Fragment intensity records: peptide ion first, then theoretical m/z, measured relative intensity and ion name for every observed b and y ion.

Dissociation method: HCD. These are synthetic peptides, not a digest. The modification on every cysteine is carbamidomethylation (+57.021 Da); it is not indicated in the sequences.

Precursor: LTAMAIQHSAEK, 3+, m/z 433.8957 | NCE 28
147.113 20 y1
215.139 33 b2
276.155 3 y2
406.717 15 y7^2
434.225 95 y4
442.235 45 y8^2
488.254 4 b5
507.755 62 y9^2
543.274 100 y10^2
571.283 27 y5
593.798 63 y11^2
699.342 31 y6
812.426 27 y7
883.463 45 y8
1014.504 13 y9

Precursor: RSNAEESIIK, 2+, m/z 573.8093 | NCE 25
147.113 95 y1
244.140 1 b2
260.197 82 y2
279.635 1 b5^2
344.156 4 b6^2
358.183 2 b3
373.281 5 y3
387.672 17 b7^2
429.220 1 b4
444.215 11 b8^2
460.313 24 y4
500.757 9 b9^2
558.263 15 b5
589.356 15 y5
687.306 27 b6
774.338 27 b7
789.435 2 y7
887.422 100 b8
990.510 5 y9
1000.506 72 b9

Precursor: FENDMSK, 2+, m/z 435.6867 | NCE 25
147.113 28 y1
234.145 12 y2
277.118 33 b2
365.185 12 y3
391.161 2 b3
480.212 7 y4
506.188 2 b4
594.255 100 y5
723.298 48 y6

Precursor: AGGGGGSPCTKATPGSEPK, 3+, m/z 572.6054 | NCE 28
129.066 40 b2
147.113 2 y1
186.087 19 b3
243.109 13 b4
244.166 64 y2
300.130 7 b5
307.661 30 y6^2
357.152 2 b6
358.185 2 y7^2
373.208 2 y3
444.184 4 b7
457.751 4 y9^2
460.240 2 y4
465.709 3 b11^2
501.227 4 b12^2
508.275 2 y10^2
517.262 5 y5
551.751 6 b13^2
588.290 3 y11^2
614.314 100 y6
636.816 57 y12^2
680.332 21 y13^2
708.843 41 y14^2
715.362 60 y7
737.354 72 y15^2
765.865 54 y16^2
785.352 3 b18^2
786.399 17 y8
794.375 86 y17^2
822.886 63 y18^2
914.494 3 y9

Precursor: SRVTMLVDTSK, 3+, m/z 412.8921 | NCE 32
147.113 45 y1
234.145 49 y2
244.140 15 b2
335.193 48 y3
343.209 8 b3
444.257 67 b4
450.219 86 y4
549.288 72 y5
575.297 100 b5
662.372 28 y6
688.381 46 b6
793.412 4 y7

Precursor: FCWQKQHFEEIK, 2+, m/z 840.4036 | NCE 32
147.113 27 y1
260.197 36 y2
308.106 100 b2
389.239 12 y3
494.186 10 b3
508.232 7 b7^2
518.282 18 y4
581.766 10 b8^2
622.244 9 b4
646.287 19 b9^2
665.350 24 y5
686.854 21 y10^2
710.809 50 b10^2
750.339 4 b5
766.869 26 y11^2
767.351 26 b11^2
802.409 32 y6
878.398 9 b6
930.468 26 y7
1015.457 13 b7
1058.563 42 y8
1162.525 9 b8
1186.621 16 y9
1291.568 9 b9
1372.701 25 y10
1420.610 11 b10
1533.694 5 b11

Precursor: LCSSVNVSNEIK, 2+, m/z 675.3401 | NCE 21
147.113 7 y1
260.197 6 y2
274.122 68 b2
361.154 11 b3
389.239 2 y3
448.186 4 b4
451.751 1 y8^2
503.282 4 y4
538.783 1 y10^2
547.254 8 b5
590.314 29 y5
618.798 34 y11^2
661.297 4 b6
689.383 10 y6
760.366 8 b7
803.426 38 y7
847.398 1 b8
902.494 12 y8
961.441 1 b9
989.526 19 y9
1076.558 100 y10
1090.483 4 b10
1203.567 4 b11
1236.589 3 y11

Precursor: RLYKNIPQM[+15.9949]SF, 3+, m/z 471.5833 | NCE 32
166.086 100 y1
253.118 15 y2
270.192 4 b2
338.200 10 b5^2
394.742 22 b6^2
400.154 4 y3
433.256 12 b3
443.269 12 b7^2
507.298 12 b8^2
561.351 23 b4
580.816 3 b9^2
624.332 5 b10^2
625.265 8 y5
675.394 14 b5
788.478 13 b6

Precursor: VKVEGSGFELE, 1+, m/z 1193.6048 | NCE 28
148.060 2 y1
228.171 13 b2
261.145 5 y2
327.239 7 b3
390.187 7 y3
456.282 18 b4
513.303 13 b5
537.255 3 y4
594.277 4 y5
600.335 29 b6
657.357 18 b7
681.309 4 y6
738.330 33 y7
804.425 50 b8
867.373 24 y8
933.468 87 b9
966.441 21 y9
1046.552 100 b10
1094.536 13 y10

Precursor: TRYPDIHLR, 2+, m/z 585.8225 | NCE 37
175.119 84 y1
258.156 28 b2
269.677 1 y4^2
288.203 11 y2
317.153 1 b5^2
375.716 14 y6^2
421.219 7 b3
425.262 10 y3
442.225 19 b7^2
457.248 6 y7^2
498.767 2 b8^2
518.272 2 b4
535.299 14 y8^2
538.346 94 y4
633.299 100 b5
653.373 12 y5
746.383 35 b6
750.426 60 y6
883.442 14 b7
913.489 34 y7
996.526 6 b8

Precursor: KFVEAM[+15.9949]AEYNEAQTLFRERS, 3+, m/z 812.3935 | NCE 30
262.151 10 y2
276.171 29 b2
375.239 29 b3
504.282 16 b4
554.299 36 y9^2
575.319 9 b5
675.842 7 y11^2
722.354 5 b6
757.373 46 y12^2
793.391 17 b7
821.895 30 y13^2
857.413 87 y14^2
922.434 8 b8
930.931 37 y15^2
966.449 68 y16^2
1030.971 83 y17^2
1080.505 100 y18^2
1087.515 11 b18^2
1107.591 8 y9
1154.039 70 y19^2

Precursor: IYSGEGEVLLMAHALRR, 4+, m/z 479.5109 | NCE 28
175.119 7 y1
277.155 9 b2
285.497 1 y7^3
323.192 3 y8^3
326.704 3 y5^2
360.887 6 y9^3
362.222 10 y6^2
364.187 2 b3
393.910 2 y10^3
421.208 1 b4
427.743 51 y7^2
444.304 1 y3
484.285 100 y8^2
515.341 1 y4
540.827 98 y9^2
546.963 2 y15^3
550.251 3 b5
590.361 46 y10^2
601.317 1 y16^3
607.272 2 b6
654.882 10 y11^2
683.393 51 y12^2
723.437 1 y6
736.315 13 b7
747.914 15 y13^2
776.425 28 y14^2
819.941 17 y15^2
835.383 7 b8
948.467 1 b9

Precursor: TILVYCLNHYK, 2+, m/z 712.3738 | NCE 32
147.113 4 y1
215.139 100 b2
310.176 8 y2
328.223 52 b3
417.700 3 y6^2
427.292 6 b4
447.235 20 y3
499.232 15 y7^2
548.766 6 y8^2
561.278 13 y4
605.308 10 y9^2
639.321 1 b10^2
674.362 13 y5
834.393 30 y6
997.456 77 y7
1096.524 40 y8
1114.571 1 b9
1209.609 36 y9

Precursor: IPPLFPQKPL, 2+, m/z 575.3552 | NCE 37
132.102 1 y1
211.144 39 b2
229.155 100 y2
291.684 1 y5^2
308.197 14 b3
357.250 17 y3
365.218 1 y6^2
421.281 2 b4
470.287 8 y8^2
485.308 2 y4
509.808 1 b9^2
518.813 23 y9^2
568.349 4 b5
582.361 34 y5
729.429 14 y6
793.461 1 b7
842.513 3 y7
921.556 1 b8
939.566 21 y8
1036.619 3 y9